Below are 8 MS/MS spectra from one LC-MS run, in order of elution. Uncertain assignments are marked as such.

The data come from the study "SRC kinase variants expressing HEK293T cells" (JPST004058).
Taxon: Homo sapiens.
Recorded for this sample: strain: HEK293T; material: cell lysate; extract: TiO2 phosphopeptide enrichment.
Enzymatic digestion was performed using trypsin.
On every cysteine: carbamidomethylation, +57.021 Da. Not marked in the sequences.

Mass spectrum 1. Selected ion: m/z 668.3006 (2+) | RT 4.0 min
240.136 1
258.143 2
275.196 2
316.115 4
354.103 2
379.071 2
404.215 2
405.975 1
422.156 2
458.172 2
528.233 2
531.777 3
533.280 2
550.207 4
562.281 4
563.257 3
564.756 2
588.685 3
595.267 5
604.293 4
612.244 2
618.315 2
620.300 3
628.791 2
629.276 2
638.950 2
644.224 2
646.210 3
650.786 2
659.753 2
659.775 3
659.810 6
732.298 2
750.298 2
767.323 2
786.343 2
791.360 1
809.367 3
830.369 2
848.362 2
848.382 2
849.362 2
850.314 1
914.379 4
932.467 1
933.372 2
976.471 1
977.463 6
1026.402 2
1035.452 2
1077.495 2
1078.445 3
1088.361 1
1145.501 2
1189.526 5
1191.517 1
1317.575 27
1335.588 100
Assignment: EETKEDAEEKQ
Match confidence: 90%
Error: +2.2 ppm
Annotation:
240.136 1 ?
258.143 2 y(2)-NH3
275.196 2 ?
316.115 4 ?
354.103 2 ?
379.071 2 ?
404.215 2 y(3)
405.975 1 ?
422.156 2 ?
458.172 2 ?
528.233 2 ?
531.777 3 ?
533.280 2 ?
550.207 4 ?
562.281 4 ?
563.257 3 ?
564.756 2 ?
588.685 3 ?
595.267 5 b(10)²⁺
604.293 4 y(5)
612.244 2 ?
618.315 2 ?
620.300 3 ?
628.791 2 ?
629.276 2 ?
638.950 2 ?
644.224 2 ?
646.210 3 ?
650.786 2 ?
659.753 2 ?
659.775 3 parent-NH3²⁺
659.810 6 ?
732.298 2 b(6)
750.298 2 ?
767.323 2 ?
786.343 2 ?
791.360 1 ?
809.367 3 ?
830.369 2 y(7)-H2O
848.362 2 y(7)
848.382 2 ?
849.362 2 ?
850.314 1 ?
914.379 4 b(8)-H2O
932.467 1 ?
933.372 2 ?
976.471 1 y(8)
977.463 6 ?
1026.402 2 ?
1035.452 2 ?
1077.495 2 y(9)
1078.445 3 ?
1088.361 1 ?
1145.501 2 ?
1189.526 5 b(10)
1191.517 1 ?
1317.575 27 ?
1335.588 100 parent

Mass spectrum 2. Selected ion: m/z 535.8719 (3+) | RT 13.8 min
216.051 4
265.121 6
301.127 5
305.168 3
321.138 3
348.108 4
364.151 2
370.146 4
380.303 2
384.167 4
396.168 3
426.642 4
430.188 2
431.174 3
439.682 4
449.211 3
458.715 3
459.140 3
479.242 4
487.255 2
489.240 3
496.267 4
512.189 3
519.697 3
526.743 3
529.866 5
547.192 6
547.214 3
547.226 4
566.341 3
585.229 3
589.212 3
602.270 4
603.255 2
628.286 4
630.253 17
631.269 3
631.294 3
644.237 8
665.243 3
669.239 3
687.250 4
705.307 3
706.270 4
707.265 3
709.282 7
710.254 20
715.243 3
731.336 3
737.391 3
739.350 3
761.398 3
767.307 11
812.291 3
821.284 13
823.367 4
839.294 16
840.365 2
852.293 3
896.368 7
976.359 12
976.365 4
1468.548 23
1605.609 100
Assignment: HYEAEHEYY[+79.9663]ER
Match confidence: 98%
Error: +0.4 ppm
Annotation:
216.051 4 ?
265.121 6 ?
301.127 5 b(2)
305.168 3 ?
321.138 3 ?
348.108 4 ?
364.151 2 int. YEA
370.146 4 ?
380.303 2 ?
384.167 4 ?
396.168 3 ?
426.642 4 ?
430.188 2 ?
431.174 3 ?
439.682 4 b(7)-H2O²⁺
449.211 3 ?
458.715 3 ?
459.140 3 ?
479.242 4 ?
487.255 2 ?
489.240 3 ?
496.267 4 ?
512.189 3 ?
519.697 3 ?
526.743 3 ?
529.866 5 parent-H2O³⁺
547.192 6 y(3)
547.214 3 ?
547.226 4 ?
566.341 3 ?
585.229 3 ?
589.212 3 ?
602.270 4 ?
603.255 2 ?
628.286 4 ?
630.253 17 b(5)
631.269 3 ?
631.294 3 ?
644.237 8 y(9)-H2O²⁺
665.243 3 ?
669.239 3 ?
687.250 4 ?
705.307 3 ?
706.270 4 ?
707.265 3 ?
709.282 7 ?
710.254 20 y(4)
715.243 3 ?
731.336 3 ?
737.391 3 ?
739.350 3 ?
761.398 3 ?
767.307 11 b(6)
812.291 3 ?
821.284 13 y(5)-H2O
823.367 4 ?
839.294 16 y(5)
840.365 2 ?
852.293 3 ?
896.368 7 b(7)
976.359 12 y(6)
976.365 4 ?
1468.548 23 y(10)
1605.609 100 parent

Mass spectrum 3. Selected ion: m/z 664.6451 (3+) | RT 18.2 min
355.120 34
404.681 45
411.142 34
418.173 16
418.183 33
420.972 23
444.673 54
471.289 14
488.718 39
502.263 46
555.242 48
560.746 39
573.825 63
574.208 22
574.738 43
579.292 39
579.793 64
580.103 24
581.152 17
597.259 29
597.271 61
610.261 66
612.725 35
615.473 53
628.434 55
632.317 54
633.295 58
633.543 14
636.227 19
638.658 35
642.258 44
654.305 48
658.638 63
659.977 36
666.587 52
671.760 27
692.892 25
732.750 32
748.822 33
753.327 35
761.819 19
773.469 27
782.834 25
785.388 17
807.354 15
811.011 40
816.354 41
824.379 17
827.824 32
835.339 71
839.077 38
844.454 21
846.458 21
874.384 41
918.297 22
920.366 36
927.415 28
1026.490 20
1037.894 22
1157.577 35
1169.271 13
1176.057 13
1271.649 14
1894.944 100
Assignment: S[+79.9663]RSSHSLPSEASSQPQVK
Match confidence: 40%
Other possibilities: SRSS[+79.9663]HSLPSEASSQPQVK (20%); SRS[+79.9663]SHSLPSEASSQPQVK (20%); SRSSHS[+79.9663]LPSEASSQPQVK (5%)
Localization is not certain.
Annotation for the first candidate:
355.120 34 ?
404.681 45 ?
411.142 34 b(3)
418.173 16 b(7)²⁺
418.183 33 ?
420.972 23 ?
444.673 54 ?
471.289 14 y(4)
488.718 39 ?
502.263 46 ?
555.242 48 ?
560.746 39 ?
573.825 63 ?
574.208 22 ?
574.738 43 b(10)²⁺
579.292 39 y(11)²⁺
579.793 64 ?
580.103 24 ?
581.152 17 ?
597.259 29 ?
597.271 61 ?
610.261 66 b(11)²⁺
612.725 35 ?
615.473 53 ?
628.434 55 ?
632.317 54 ?
633.295 58 ?
633.543 14 ?
636.227 19 ?
638.658 35 ?
642.258 44 ?
654.305 48 ?
658.638 63 parent-H2O³⁺
659.977 36 ?
666.587 52 ?
671.760 27 ?
692.892 25 ?
732.750 32 ?
748.822 33 ?
753.327 35 ?
761.819 19 ?
773.469 27 ?
782.834 25 ?
785.388 17 ?
807.354 15 a(7)
811.011 40 ?
816.354 41 ?
824.379 17 ?
827.824 32 ?
835.339 71 b(7)
839.077 38 ?
844.454 21 y(8)
846.458 21 ?
874.384 41 ?
918.297 22 ?
920.366 36 ?
927.415 28 ?
1026.490 20 ?
1037.894 22 ?
1157.577 35 y(11)
1169.271 13 ?
1176.057 13 ?
1271.649 14 ?
1894.944 100 ?

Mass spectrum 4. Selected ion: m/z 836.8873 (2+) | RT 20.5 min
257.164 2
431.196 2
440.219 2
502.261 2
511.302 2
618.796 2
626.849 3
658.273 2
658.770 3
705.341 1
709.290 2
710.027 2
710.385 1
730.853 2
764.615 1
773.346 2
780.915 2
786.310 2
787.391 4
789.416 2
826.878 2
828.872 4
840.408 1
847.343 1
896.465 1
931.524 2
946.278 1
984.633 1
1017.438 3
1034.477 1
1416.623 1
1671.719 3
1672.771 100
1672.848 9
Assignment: KQTGSGPLGNSY[+79.9663]VER
Match confidence: 60%
Other possibilities: KQTGSGPLGNS[+79.9663]YVER (30%)
Localization is not certain.
Annotation for the first candidate:
257.164 2 b(2)
431.196 2 ?
440.219 2 ?
502.261 2 b(5)
511.302 2 ?
618.796 2 ?
626.849 3 ?
658.273 2 ?
658.770 3 ?
705.341 1 ?
709.290 2 ?
710.027 2 ?
710.385 1 ?
730.853 2 ?
764.615 1 ?
773.346 2 ?
780.915 2 ?
786.310 2 ?
787.391 4 ?
789.416 2 ?
826.878 2 ?
828.872 4 ?
840.408 1 ?
847.343 1 y(6)
896.465 1 ?
931.524 2 ?
946.278 1 ?
984.633 1 ?
1017.438 3 y(8)
1034.477 1 ?
1416.623 1 y(13)
1671.719 3 ?
1672.771 100 parent
1672.848 9 ?

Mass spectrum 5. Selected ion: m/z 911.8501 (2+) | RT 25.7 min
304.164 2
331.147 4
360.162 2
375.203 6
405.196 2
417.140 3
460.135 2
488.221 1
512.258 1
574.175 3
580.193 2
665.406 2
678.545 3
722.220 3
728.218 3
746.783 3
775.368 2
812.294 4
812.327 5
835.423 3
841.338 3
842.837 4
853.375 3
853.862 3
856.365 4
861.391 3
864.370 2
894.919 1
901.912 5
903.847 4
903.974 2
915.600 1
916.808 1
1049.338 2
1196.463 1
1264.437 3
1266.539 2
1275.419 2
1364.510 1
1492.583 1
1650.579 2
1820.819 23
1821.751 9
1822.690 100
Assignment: AQMEVY[+79.9663]CSDFHAER
Match confidence: 90%
Error: +0.3 ppm
Annotation:
304.164 2 y(2)
331.147 4 b(3)
360.162 2 ?
375.203 6 y(3)
405.196 2 ?
417.140 3 ?
460.135 2 ?
488.221 1 ?
512.258 1 y(4)
574.175 3 ?
580.193 2 ?
665.406 2 ?
678.545 3 ?
722.220 3 ?
728.218 3 ?
746.783 3 y(11)²⁺
775.368 2 ?
812.294 4 y(12)²⁺
812.327 5 ?
835.423 3 ?
841.338 3 ?
842.837 4 ?
853.375 3 ?
853.862 3 ?
856.365 4 ?
861.391 3 y(7)
864.370 2 ?
894.919 1 ?
901.912 5 ?
903.847 4 ?
903.974 2 ?
915.600 1 ?
916.808 1 ?
1049.338 2 b(8)
1196.463 1 ?
1264.437 3 y(9)
1266.539 2 ?
1275.419 2 ?
1364.510 1 ?
1492.583 1 y(11)
1650.579 2 ?
1820.819 23 ?
1821.751 9 ?
1822.690 100 parent

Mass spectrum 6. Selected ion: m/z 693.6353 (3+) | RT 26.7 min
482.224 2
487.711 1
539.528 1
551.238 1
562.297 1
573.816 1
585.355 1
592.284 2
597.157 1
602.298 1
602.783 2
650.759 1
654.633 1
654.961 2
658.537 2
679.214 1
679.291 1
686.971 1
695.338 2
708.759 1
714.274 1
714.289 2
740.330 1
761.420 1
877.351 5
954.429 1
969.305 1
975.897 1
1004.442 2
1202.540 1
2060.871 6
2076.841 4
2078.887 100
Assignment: KVY[+79.9663]ENYPTY[+79.9663]DLTERK
Match confidence: 90%
Error: +2.0 ppm
Annotation:
482.224 2 ?
487.711 1 b(7)²⁺
539.528 1 ?
551.238 1 ?
562.297 1 ?
573.816 1 ?
585.355 1 ?
592.284 2 ?
597.157 1 ?
602.298 1 ?
602.783 2 ?
650.759 1 ?
654.633 1 ?
654.961 2 ?
658.537 2 ?
679.214 1 ?
679.291 1 ?
686.971 1 ?
695.338 2 ?
708.759 1 ?
714.274 1 ?
714.289 2 b(5)
740.330 1 y(11)²⁺
761.420 1 y(6)
877.351 5 b(6)
954.429 1 ?
969.305 1 ?
975.897 1 y(14)²⁺
1004.442 2 y(7)
1202.540 1 y(9)
2060.871 6 ?
2076.841 4 ?
2078.887 100 parent

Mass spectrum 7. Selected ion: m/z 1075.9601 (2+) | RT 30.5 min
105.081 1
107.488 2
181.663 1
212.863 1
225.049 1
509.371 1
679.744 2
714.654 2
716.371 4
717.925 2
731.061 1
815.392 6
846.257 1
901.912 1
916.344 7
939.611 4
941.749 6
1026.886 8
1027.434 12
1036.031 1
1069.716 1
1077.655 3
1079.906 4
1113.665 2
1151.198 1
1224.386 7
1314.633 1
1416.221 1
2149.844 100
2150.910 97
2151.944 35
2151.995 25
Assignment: NDVGY[+79.9663]RELPET[+79.9663]DADLKR
Match confidence: 60%
Annotation:
105.081 1 ?
107.488 2 ?
181.663 1 ?
212.863 1 ?
225.049 1 ?
509.371 1 ?
679.744 2 ?
714.654 2 ?
716.371 4 ?
717.925 2 ?
731.061 1 ?
815.392 6 ?
846.257 1 ?
901.912 1 ?
916.344 7 b(15)-NH3²⁺
939.611 4 ?
941.749 6 ?
1026.886 8 ?
1027.434 12 b(8)
1036.031 1 ?
1069.716 1 ?
1077.655 3 ?
1079.906 4 ?
1113.665 2 ?
1151.198 1 ?
1224.386 7 ?
1314.633 1 ?
1416.221 1 ?
2149.844 100 ?
2150.910 97 parent
2151.944 35 ?
2151.995 25 ?

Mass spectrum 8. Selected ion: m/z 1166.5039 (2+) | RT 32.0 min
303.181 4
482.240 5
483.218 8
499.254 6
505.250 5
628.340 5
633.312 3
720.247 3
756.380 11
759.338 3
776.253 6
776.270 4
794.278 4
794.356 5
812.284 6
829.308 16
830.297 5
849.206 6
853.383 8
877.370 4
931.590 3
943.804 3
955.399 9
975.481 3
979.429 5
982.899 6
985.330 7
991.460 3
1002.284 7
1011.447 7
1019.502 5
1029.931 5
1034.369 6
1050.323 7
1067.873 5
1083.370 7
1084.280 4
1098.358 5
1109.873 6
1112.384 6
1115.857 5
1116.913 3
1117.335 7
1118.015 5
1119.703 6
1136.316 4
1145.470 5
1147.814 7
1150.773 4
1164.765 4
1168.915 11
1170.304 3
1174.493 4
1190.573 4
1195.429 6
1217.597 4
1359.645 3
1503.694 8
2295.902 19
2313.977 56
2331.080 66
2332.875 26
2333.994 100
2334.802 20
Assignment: QQIESY[+79.9663]PTDSILEDQSDQR
Match confidence: 85%
Error: +1.2 ppm
Annotation:
303.181 4 y(2)
482.240 5 ?
483.218 8 ?
499.254 6 b(4)
505.250 5 ?
628.340 5 ?
633.312 3 ?
720.247 3 ?
756.380 11 ?
759.338 3 ?
776.253 6 ?
776.270 4 ?
794.278 4 ?
794.356 5 ?
812.284 6 b(6)-NH3
829.308 16 b(6)
830.297 5 ?
849.206 6 ?
853.383 8 ?
877.370 4 y(7)
931.590 3 ?
943.804 3 ?
955.399 9 ?
975.481 3 ?
979.429 5 ?
982.899 6 ?
985.330 7 ?
991.460 3 ?
1002.284 7 ?
1011.447 7 ?
1019.502 5 ?
1029.931 5 y(17)-NH3²⁺
1034.369 6 ?
1050.323 7 ?
1067.873 5 ?
1083.370 7 ?
1084.280 4 ?
1098.358 5 ?
1109.873 6 ?
1112.384 6 ?
1115.857 5 ?
1116.913 3 ?
1117.335 7 ?
1118.015 5 ?
1119.703 6 ?
1136.316 4 ?
1145.470 5 ?
1147.814 7 ?
1150.773 4 ?
1164.765 4 ?
1168.915 11 ?
1170.304 3 ?
1174.493 4 ?
1190.573 4 y(10)
1195.429 6 ?
1217.597 4 ?
1359.645 3 ?
1503.694 8 y(13)
2295.902 19 ?
2313.977 56 ?
2331.080 66 ?
2332.875 26 ?
2333.994 100 ?
2334.802 20 ?